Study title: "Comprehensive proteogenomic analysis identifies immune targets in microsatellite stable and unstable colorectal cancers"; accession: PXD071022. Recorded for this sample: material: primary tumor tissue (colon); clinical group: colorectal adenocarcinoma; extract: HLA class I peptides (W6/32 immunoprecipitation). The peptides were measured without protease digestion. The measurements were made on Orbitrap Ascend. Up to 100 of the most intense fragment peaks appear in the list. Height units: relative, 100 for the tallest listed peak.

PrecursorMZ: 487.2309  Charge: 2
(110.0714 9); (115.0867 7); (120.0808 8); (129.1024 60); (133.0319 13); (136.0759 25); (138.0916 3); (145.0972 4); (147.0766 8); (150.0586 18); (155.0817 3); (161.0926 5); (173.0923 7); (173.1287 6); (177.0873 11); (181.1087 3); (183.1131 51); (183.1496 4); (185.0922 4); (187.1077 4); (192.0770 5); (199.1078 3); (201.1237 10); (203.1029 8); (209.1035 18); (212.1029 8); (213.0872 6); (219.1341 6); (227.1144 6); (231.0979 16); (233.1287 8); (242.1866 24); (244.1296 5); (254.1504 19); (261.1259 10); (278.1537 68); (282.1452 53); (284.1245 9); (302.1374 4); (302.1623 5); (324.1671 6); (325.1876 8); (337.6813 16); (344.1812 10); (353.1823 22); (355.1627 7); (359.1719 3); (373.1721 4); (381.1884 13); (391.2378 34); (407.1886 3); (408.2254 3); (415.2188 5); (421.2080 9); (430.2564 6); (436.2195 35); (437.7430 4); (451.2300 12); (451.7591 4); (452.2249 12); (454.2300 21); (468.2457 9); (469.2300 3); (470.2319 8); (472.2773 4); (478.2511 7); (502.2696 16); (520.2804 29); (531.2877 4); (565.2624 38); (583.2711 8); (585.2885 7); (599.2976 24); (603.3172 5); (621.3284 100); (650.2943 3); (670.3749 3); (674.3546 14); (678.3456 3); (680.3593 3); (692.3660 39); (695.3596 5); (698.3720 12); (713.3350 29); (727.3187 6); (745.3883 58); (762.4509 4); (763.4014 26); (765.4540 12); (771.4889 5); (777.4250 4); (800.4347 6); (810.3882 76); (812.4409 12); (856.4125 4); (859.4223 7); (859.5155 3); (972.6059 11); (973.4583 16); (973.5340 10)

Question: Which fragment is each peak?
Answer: y(2)+ +HA (227.11), y(3)+ +P (324.17), y(4)+ +G (381.19), y(5)+ +A (452.22), y(6)+ +F (599.30), y(7)+ +N (713.34), y(8)+ +P (810.39), b(2)+ +YP (261.13), b(6)+ (650.29), y(2)-H2O+ (209.10), a(2)+ (233.13), prec+ (973.46), immonium H (110.07), immonium F (120.08), immonium Y (136.08)

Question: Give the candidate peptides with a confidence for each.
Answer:
1. YPNFAGPHA - 99%

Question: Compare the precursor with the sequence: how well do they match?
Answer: We calculate m/z 487.2300, so the error is +1.9 ppm.

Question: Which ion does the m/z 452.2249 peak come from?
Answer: The ion observed at m/z 452.2249 is y(5)+. It represents the last 5 residues (AGPHA), charge 1+.